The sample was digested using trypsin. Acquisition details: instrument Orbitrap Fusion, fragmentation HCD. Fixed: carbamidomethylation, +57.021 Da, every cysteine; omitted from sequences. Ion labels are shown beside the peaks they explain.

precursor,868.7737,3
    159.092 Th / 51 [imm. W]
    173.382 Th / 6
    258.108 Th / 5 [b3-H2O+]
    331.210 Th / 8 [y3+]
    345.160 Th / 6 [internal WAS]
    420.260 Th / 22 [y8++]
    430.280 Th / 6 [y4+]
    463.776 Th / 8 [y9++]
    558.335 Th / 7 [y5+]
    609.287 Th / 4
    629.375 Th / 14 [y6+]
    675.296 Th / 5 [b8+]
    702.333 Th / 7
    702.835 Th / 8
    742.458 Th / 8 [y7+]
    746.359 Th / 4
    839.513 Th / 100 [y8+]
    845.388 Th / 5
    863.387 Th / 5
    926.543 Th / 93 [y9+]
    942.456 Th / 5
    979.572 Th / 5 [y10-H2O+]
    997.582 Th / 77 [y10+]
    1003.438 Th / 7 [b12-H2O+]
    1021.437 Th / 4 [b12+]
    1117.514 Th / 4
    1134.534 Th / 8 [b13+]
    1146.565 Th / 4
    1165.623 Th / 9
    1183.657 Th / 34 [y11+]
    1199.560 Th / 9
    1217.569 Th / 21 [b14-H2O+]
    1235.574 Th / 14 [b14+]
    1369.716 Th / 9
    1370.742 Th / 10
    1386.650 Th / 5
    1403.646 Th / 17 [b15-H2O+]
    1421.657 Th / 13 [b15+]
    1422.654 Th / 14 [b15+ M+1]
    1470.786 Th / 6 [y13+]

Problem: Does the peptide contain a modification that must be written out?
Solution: No, nothing to report.

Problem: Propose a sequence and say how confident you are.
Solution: STSPSGSATSGTITWWASPIAQVGVR
How sure: 99%
Other candidates: none

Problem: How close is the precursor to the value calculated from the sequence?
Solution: The error is +0.5 ppm relative to the theoretical m/z of 868.7733.

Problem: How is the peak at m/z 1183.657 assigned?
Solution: m/z 1183.657: y11+, the last 11 residues (WASPIAQVGVR), charge 1+.